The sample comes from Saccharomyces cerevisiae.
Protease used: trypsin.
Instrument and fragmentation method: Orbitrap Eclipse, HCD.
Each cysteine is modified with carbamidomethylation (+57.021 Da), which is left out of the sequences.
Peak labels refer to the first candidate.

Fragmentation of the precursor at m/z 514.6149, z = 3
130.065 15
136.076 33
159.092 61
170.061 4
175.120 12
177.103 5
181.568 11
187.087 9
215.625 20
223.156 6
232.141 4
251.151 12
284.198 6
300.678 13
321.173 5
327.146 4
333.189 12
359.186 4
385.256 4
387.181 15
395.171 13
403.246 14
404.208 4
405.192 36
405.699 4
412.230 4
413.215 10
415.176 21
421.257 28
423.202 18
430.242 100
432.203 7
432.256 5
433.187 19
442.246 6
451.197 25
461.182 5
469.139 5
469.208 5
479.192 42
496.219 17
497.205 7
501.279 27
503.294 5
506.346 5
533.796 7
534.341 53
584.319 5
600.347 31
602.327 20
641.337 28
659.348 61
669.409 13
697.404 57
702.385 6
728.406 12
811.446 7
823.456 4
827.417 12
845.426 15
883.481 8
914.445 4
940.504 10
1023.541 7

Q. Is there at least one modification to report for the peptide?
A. Yep: acetylation on K3.

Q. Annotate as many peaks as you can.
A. {"y1 +R": 175.120, "y2 +G": 232.141, "y3 +T": 333.189, "y4 +P": 430.242, "y4(2+)": 215.625, "y5 +A": 501.279, "y6 +T": 602.327, "y7 +G": 659.348, "y8 +W": 845.426, "b2 +HL": 251.151, "b3 +K[Acetyl]": 421.257, "b4 +L": 534.341, "b5 +Y": 697.404, "b6 +W": 883.481, "b6(2+)": 442.246, "b7 +G": 940.504, "y4-18": 412.230, "y4-17": 413.215, "y6-18": 584.319, "y7-18": 641.337, "y7-18(2+)": 321.173, "y8-18": 827.417, "b3-18": 403.246, "b8-18": 1023.541, "a2": 223.156, "a4": 506.346, "a5": 669.409, "int(LK[Acetyl])": 284.198, "imm(Y)": 136.076, "imm(W)": 159.092}

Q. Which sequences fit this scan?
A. HLK[Acetyl]LYWGTAPTGR [firm]